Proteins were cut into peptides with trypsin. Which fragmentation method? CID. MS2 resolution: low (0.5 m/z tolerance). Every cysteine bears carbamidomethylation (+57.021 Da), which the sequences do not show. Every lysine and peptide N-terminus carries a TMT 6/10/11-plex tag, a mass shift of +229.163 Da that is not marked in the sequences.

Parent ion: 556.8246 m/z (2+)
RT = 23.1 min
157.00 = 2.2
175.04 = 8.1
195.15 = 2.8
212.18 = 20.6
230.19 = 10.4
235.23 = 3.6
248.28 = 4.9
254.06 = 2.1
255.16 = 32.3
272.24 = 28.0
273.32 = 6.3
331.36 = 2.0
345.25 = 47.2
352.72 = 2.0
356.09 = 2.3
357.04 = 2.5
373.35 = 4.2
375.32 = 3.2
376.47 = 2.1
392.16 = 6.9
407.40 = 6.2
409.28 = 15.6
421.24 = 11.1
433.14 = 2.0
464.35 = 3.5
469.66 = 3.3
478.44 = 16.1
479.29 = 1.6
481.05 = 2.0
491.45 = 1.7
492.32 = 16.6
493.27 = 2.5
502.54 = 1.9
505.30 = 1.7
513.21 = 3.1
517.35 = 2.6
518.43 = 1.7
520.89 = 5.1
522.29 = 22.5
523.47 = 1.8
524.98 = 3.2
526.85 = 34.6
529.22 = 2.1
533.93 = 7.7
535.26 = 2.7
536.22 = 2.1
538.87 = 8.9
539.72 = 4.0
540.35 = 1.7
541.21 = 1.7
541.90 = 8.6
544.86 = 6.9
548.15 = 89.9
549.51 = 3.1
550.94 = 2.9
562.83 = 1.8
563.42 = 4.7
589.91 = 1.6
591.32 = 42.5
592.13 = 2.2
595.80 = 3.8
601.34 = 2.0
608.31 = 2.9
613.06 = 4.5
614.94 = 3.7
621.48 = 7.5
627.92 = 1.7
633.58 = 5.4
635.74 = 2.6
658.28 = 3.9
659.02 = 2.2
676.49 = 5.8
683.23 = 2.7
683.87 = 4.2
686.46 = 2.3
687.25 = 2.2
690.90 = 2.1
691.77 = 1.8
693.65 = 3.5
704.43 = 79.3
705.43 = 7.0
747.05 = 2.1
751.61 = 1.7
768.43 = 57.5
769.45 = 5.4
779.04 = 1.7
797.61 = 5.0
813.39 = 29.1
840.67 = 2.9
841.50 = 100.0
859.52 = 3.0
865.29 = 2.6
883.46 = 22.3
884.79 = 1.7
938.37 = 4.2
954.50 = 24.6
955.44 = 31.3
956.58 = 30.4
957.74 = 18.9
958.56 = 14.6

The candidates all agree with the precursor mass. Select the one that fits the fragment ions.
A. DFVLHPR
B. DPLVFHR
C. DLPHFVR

(A)

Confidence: secure, 99%
Matched peaks: y1 (175.04); y2 (272.24); y3 (409.28); y4 (522.29); y5 (621.48); y6 (768.43); b1 (345.25); b2 (492.32); b3 (591.32); b4 (704.43); b5 (841.50); b5^2 (421.24); y2-NH3 (255.16); b4-H2O (686.46); a2 (464.35); a3 (563.42); a4 (676.49); precursor-H2O^2 (548.15); b2+i (493.27); y4+i (523.47); b3+i (592.13); b4+i (705.43); y6+i (769.45)